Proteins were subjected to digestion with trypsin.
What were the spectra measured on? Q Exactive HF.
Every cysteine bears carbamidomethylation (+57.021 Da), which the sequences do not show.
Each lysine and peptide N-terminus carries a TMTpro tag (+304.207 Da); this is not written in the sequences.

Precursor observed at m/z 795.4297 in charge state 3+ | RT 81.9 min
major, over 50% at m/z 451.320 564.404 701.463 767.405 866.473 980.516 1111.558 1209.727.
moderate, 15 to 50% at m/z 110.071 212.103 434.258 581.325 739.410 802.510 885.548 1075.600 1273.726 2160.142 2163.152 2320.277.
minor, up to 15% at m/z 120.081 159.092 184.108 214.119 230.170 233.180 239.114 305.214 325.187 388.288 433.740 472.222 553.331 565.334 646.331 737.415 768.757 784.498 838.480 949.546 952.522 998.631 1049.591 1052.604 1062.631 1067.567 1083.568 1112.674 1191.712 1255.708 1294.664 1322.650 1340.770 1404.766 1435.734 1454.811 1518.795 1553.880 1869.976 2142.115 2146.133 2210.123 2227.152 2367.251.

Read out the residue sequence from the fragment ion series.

The precursor sits at m/z 795.4297 with charge 3+, so the neutral mass is 2383.267 Da.

Reading the y ions from the C-terminus, with water plus a proton (19.018) as the start:
y1 451.320: +432.302 = K(+304.21)
y2 564.404: +113.084 = L/I
y3 701.463: +137.059 = H
y4 802.510: +101.047 = T
y5 949.546: +147.036 = M(+15.99)
y6 1062.631: +113.085 = L/I
y8 1273.726: +211.095 = possibly N + P (order not shown)
y9 1404.766: +131.040 = M
From the last y ion to the intact peptide (MH+): 979.51 = an unread stretch

b series, read from the N-terminus, beginning at a proton (1.007):
b1 434.258: +433.251 = E with the terminal +304.21
b2 581.325: +147.067 = F
b3 767.405: +186.080 = W
b4 866.473: +99.068 = V
b5 980.516: +114.043 = N
b6 1111.558: +131.042 = M
b8 1322.650: +211.092 = possibly N + P (order not shown)
b9 1435.734: +113.084 = L/I

So far the sequence reads EFWVNM{211.092}LM[+15.9949]THLK, with masses in place of the unread parts. Any L could be I.

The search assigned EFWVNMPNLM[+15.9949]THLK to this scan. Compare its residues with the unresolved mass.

- PN: calculated 211.096, observed 211.092
Its calculated mass is 2383.268 Da, and the precursor gives 2383.267.

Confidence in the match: high, 99%
Peak assignments: 110.071 is H immonium, 120.081 is F immonium, 159.092 is W immonium, 184.108 is int(PN-CO), 212.103 is int(PN), 214.119 is int(VN), 239.114 is int(TH), 305.214 is whole tag, 325.187 is int(PNL), 434.258 is b1, 451.320 is y1, 472.222 is int(PNLM[+15.9949]), 553.331 is a2, 564.404 is y2, 581.325 is b2, 701.463 is y3, 739.410 is a3, 767.405 is b3, 784.498 is y4-H2O, 802.510 is y4, 838.480 is a4, 866.473 is b4, 885.548 is y5-CH4SO, 949.546 is y5, 952.522 is a5, 980.516 is b5, 998.631 is y6-CH4SO, 1062.631 is y6, 1083.568 is a6, 1111.558 is b6, 1112.674 is y7-CH4SO, 1209.727 is y8-CH4SO, 1255.708 is y8-H2O, 1273.726 is y8, 1294.664 is a8, 1322.650 is b8, 1340.770 is y9-CH4SO, 1404.766 is y9, 1435.734 is b9, 1454.811 is y10-CH4SO, 1553.880 is y11-CH4SO, 1869.976 is b13-CH4SO